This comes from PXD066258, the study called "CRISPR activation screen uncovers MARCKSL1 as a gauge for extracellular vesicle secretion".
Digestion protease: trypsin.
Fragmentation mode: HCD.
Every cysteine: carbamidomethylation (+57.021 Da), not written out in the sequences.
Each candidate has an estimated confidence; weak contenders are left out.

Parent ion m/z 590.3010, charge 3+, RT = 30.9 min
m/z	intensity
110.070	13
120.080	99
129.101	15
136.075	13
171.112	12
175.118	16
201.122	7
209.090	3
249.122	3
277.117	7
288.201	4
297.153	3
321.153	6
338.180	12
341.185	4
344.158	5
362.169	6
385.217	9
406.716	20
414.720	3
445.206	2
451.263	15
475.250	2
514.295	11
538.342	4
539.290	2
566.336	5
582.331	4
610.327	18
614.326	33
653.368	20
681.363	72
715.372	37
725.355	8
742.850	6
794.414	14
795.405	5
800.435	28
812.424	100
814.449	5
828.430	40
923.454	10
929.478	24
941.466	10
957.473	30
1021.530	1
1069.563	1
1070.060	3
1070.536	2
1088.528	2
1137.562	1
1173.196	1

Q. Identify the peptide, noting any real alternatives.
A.
1) DIRPGAAFEPTYIYR: very high, 99%

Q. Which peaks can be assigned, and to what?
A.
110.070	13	?
120.080	99	imm(F)
129.101	15	?
136.075	13	imm(Y)
171.112	12	?
175.118	16	y1
201.122	7	a2
209.090	3	?
249.122	3	internal FE-CO
277.117	7	internal FE
288.201	4	?
297.153	3	b6-NH3²⁺
321.153	6	y2-NH3
338.180	12	y2
341.185	4	b7²⁺
344.158	5	internal PTY-H2O
362.169	6	internal PTY
385.217	9	b3
406.716	20	y6²⁺
414.720	3	b8²⁺
445.206	2	internal AFEP
451.263	15	y3
475.250	2	internal PTYI
514.295	11	?
538.342	4	?
539.290	2	b5
566.336	5	?
582.331	4	a6
610.327	18	b6
614.326	33	y4
653.368	20	a7
681.363	72	b7
715.372	37	y5
725.355	8	?
742.850	6	?
794.414	14	y6-H2O
795.405	5	y6-NH3
800.435	28	a8
812.424	100	y6
814.449	5	?
828.430	40	b8
923.454	10	y7-H2O
929.478	24	a9
941.466	10	y7
957.473	30	b9
1021.530	1	?
1069.563	1	?
1070.060	3	?
1070.536	2	?
1088.528	2	y8
1137.562	1	b11-H2O
1173.196	1	?

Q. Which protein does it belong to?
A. Ubiquitin carboxyl-terminal hydrolase 10 (USP10, Q14694), residues 492 to 506.